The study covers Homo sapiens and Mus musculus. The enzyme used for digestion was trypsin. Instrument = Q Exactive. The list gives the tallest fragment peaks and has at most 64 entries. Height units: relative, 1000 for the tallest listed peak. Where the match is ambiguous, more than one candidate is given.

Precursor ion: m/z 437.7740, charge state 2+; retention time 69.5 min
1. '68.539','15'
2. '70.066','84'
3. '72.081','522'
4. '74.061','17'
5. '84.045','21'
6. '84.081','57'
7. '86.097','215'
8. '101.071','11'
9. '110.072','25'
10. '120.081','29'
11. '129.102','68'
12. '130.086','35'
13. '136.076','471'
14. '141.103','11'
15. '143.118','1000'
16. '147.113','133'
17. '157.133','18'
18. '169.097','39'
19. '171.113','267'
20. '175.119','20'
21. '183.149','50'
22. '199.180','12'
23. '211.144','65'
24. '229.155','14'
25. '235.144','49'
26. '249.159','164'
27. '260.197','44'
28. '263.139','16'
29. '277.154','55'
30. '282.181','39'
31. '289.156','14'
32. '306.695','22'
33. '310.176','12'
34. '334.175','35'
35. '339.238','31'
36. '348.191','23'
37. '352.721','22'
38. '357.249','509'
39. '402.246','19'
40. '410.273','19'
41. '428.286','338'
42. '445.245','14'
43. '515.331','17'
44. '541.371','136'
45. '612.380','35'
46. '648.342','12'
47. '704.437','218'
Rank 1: AVYIAPLK
Est. probability: 99%
Modifications: none; Error: +1.2 ppm; Intensity explained: 94%; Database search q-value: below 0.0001; Observed mass: 873.533 Da; Order taken from the database: A1-V2
Ion assignments:
147.113  y1+
260.197  y2+
357.249  y3+
428.286  y4+
541.371  y5+
704.437  y6+
352.721  y6++
171.113  b2+
334.175  b3+
129.102  y1-H2O+
130.086  y1-NH3+
339.238  y3-H2O+
410.273  y4-H2O+
143.118  a2+
141.103  int. AP-CO
169.097  int. AP
183.149  int. PL-CO
211.144  int. PL
235.144  int. VY-CO
249.159  int. YI-CO
263.139  int. VY
277.154  int. YI
282.181  int. IAP
348.191  int. YIA
445.245  int. YIAP
70.066  immonium P
72.081  immonium V
84.081  immonium K-NH3
86.097  immonium L/I
136.076  immonium Y